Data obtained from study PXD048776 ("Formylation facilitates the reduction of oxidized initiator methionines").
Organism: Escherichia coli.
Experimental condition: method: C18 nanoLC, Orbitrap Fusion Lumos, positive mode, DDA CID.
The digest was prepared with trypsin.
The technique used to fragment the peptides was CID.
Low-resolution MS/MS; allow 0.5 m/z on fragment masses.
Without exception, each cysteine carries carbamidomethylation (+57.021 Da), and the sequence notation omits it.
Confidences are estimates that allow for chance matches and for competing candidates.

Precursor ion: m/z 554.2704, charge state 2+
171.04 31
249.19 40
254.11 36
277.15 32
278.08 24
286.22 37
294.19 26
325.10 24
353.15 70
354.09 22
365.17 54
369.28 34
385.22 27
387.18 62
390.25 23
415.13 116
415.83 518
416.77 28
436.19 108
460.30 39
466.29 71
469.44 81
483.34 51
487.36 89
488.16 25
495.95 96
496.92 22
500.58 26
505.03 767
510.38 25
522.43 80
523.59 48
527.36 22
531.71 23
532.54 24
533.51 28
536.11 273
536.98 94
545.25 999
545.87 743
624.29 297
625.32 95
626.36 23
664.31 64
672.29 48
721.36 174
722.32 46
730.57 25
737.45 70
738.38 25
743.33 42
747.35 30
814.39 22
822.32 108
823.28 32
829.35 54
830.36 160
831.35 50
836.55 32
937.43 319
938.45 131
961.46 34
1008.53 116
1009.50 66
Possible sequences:
1. VADTGDIAAM(ox)K: almost certain
Modifications: oxidation on M10
Calculated mass: 1106.5278 Da
Mass error: -1.4 ppm
Bond coverage: 9 of 10
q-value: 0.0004
From protein: Transaldolase B (talB, P0A871)
Protein's organism: Escherichia coli
Cleavage: one end was not made by the enzyme
Order not shown by the fragments: D6-I7
Peak assignments: y_2 (294.19); y_3 (365.17); y_4 (436.19); y_6 (664.31); y_7 (721.36); y_8 (822.32); y_9 (937.43); y_9^2+ (469.44); y_10 (1008.53); y_10^2+ (505.03); b_2 (171.04); b_3 (286.22); b_4 (387.18); b_7 (672.29); b_8 (743.33); b_9 (814.39); b_10 (961.46); y_2-17 (277.15); y_10-18^2+ (495.95); b_4-18 (369.28); precursor-18^2+ (545.25); y_7 13C (722.32); y_8 13C (823.28); y_9 13C (938.45); y_10 13C (1009.50)